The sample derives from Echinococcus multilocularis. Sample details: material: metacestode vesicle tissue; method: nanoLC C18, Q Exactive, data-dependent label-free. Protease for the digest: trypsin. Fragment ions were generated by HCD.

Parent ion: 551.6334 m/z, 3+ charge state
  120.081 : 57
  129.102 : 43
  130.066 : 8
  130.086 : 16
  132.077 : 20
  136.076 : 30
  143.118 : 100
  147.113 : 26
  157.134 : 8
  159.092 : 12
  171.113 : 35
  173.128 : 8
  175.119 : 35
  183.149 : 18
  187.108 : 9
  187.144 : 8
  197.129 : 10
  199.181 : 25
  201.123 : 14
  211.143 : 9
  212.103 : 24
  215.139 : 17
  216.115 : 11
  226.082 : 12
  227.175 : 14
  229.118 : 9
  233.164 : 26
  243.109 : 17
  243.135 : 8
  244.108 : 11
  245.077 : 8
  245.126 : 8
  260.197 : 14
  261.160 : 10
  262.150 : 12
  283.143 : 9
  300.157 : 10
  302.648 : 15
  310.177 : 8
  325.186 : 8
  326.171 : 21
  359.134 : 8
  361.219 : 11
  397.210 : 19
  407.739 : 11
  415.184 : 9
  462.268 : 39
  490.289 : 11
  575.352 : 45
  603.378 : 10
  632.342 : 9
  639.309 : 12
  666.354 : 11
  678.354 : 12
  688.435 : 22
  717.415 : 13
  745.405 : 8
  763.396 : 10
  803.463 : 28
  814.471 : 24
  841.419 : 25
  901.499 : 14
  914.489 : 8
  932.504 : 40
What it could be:
#1 NQPIDAISPNLTELK: 99%
Mods: none
Chemical formula: C72H121N19O25
Precursor error: +0.2 ppm
Source protein: Pseudouridine metabolizing bifunctional protein (EmuJ_001035600, A0A068YDK4)
Location: 542-556
Species: Echinococcus multilocularis
Measured neutral mass: 1651.878 Da
Residues the ladder does not order: N1-Q2, P3-A6, T12-E13
Matched peaks: y1-18 (129.10) | y1-17 (130.09) | y1 (147.11) | b2-17 (226.08) | b2 (243.11) | y2 (260.20) | y7(2+) (407.74) | y4 (490.29) | y5 (603.38) | b6 (639.31) | y6 (717.42) | y7 (814.47) | y8 (901.50)
Probably co-isolated: GIEDLLTVSR/2 at m/z 551.81, with b2 (171.11) | y1 (175.12) | y2 (262.15) | b3 (300.16) | y3 (361.22) | b4 (415.18) | y4 (462.27) | y5 (575.35) | y6 (688.44) | y7 (803.46) | y8 (932.50)